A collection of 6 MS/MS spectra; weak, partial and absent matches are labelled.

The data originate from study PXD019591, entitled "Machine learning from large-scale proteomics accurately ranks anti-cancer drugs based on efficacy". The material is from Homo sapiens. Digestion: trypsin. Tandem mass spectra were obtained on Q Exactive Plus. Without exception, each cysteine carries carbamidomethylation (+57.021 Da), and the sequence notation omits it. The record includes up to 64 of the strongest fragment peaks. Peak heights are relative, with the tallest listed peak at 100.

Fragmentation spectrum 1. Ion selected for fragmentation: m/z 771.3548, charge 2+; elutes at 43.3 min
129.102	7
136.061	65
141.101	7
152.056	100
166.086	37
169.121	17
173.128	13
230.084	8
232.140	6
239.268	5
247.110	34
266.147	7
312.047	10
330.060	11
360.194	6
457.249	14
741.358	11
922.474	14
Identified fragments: 232.140 [y2 +GR]; 457.249 [y4 +PQ]; 247.110 [b2 +VM(+15.99)]; 360.194 [b3 +L]; 741.358 [y7-H3PO4]
Peptide: VM(+15.99)LETLSQS(+79.97)PQGR
Reliability: speculative, 35%
Other candidates: VM(+15.99)LETLS(+79.97)QSPQGR (speculative, 30%); VM(+15.99)LET(+79.97)LSQSPQGR (speculative, 5%); something unlisted (speculative, 30%)
Same sequence; the site is what is uncertain.

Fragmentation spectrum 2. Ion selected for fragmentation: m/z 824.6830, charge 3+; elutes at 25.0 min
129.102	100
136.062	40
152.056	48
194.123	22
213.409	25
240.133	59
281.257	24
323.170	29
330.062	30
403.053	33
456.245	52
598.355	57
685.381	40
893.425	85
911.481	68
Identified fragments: none
Peptide: unknown

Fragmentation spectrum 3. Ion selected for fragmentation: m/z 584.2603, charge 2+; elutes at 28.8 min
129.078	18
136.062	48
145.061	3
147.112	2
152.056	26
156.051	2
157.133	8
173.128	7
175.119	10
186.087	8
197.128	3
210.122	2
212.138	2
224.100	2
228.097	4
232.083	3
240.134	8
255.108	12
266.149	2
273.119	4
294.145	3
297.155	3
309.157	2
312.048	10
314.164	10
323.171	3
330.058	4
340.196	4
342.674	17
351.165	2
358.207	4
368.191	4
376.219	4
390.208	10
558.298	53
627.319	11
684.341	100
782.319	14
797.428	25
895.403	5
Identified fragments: 175.119 [y1 +R]; 390.208 [y3 +SQ]; 558.298 [y5 +PA]; 782.319 [y7 +GS(+79.97)]; 895.403 [y8 +L]; 186.087 [b3 +GAG]; 273.119 [b4 +S]; 627.319 [y6-H3PO4]; 314.164 [y6-H3PO4++]; 684.341 [y7-H3PO4]; 342.674 [y7-H3PO4++]; 797.428 [y8-H3PO4]; 255.108 [b4-H2O]; 368.191 [b5-H2O]; 145.061 [internal GS]
Peptide: GAGSLGS(+79.97)PASQR
Reliability: firm, 99%
Elemental formula: C43H75N16O20P
Calculated mass: 1166.5081 Da
Error: -1.8 ppm
Share of listed intensity explained: 62%
Peptide ends: one end was not made by the enzyme

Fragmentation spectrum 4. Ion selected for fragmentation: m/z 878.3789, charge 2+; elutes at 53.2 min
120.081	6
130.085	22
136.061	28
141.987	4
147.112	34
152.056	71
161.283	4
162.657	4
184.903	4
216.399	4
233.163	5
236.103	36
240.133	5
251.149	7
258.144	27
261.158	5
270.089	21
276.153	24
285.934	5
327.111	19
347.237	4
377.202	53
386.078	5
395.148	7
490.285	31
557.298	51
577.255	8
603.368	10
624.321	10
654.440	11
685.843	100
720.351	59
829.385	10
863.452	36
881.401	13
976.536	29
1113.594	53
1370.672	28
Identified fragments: 147.112 [y1 +K]; 276.153 [y2 +E]; 377.202 [y3 +T]; 490.285 [y4 +L]; 603.368 [y5 +I]; 863.452 [y7 +EM]; 976.536 [y8 +I]; 1113.594 [y9 +H]; 557.298 [y9++]; 1370.672 [y11 +PC]; 685.843 [y11++]; 386.078 [b3 +MSS(+79.97)]; 130.085 [y1-NH3]; 258.144 [y2-H2O]; 720.351 [y12-H3PO4++]; 829.385 [p-H3PO4++]; 251.149 [internal HI]; 395.148 [internal PCH]
Peptide: MSS(+79.97)PCHIEMILTEK
Reliability: firm, 98%
Elemental formula: C70H119N18O26PS3
Calculated mass: 1754.7443 Da
Error: -0.6 ppm
Share of listed intensity explained: 69%
Peptide ends: one end was not made by the enzyme

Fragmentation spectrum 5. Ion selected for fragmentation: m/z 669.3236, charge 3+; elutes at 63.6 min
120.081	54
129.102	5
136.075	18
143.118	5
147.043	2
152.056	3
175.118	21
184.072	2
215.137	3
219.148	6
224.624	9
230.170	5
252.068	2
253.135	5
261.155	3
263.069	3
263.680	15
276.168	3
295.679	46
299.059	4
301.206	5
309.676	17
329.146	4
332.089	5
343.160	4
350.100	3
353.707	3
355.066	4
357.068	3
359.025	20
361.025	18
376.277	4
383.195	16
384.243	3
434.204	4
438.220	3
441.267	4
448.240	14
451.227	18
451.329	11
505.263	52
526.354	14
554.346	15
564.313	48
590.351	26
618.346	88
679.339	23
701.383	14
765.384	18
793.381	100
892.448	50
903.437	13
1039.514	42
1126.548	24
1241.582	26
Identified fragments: none
Peptide: unidentified

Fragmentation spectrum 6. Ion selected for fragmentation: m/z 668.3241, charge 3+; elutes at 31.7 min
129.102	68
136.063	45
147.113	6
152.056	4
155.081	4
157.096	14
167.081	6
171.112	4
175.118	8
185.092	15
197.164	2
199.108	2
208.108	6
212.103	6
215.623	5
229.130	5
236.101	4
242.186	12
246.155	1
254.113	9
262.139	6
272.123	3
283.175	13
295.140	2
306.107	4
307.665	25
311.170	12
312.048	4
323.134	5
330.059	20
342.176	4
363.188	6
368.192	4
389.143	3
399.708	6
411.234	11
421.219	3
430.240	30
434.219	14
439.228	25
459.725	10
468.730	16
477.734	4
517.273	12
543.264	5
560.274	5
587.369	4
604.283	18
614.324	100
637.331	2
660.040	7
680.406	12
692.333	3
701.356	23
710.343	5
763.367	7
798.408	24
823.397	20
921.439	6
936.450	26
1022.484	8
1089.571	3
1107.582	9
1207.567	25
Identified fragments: 175.118 [y1 +R]; 246.155 [y2 +A]; 430.240 [y4 +PS]; 215.623 [y4++]; 517.273 [y5 +S]; 614.324 [y6 +P]; 307.665 [y6++]; 701.356 [y7 +S]; 798.408 [y8 +P]; 399.708 [y8++]; 242.186 [b2 +LK]; 680.406 [b8]; 229.130 [y2-NH3]; 342.176 [y7-H2O++]; 434.219 [y9-H3PO4++]; 477.734 [y10-H3PO4++]; 1107.582 [b13-H3PO4]; 129.102 [internal GV-CO]; 155.081 [internal PG]; 157.096 [internal GV]; 167.081 [internal PS-H2O]; 185.092 [internal PS]; 212.103 [internal PGG]; 254.113 [internal PSS-H2O]; 272.123 [internal PSS]; 283.175 [internal KPG]; 311.170 [internal PGGV]; 368.192 [internal PGGVG]; 439.228 [internal PGGVGA]
Peptide: LKPGGVGAPSSSS(+79.97)PSPSPSAR
Reliability: good, 90%
Other candidates: LKPGGVGAPSSS(+79.97)SPSPSPSAR (speculative, 5%)
Same sequence; the site is what is uncertain.
Elemental formula: C81H136N25O32P
Calculated mass: 2001.9521 Da
Error: -0.8 ppm
Share of listed intensity explained: 61%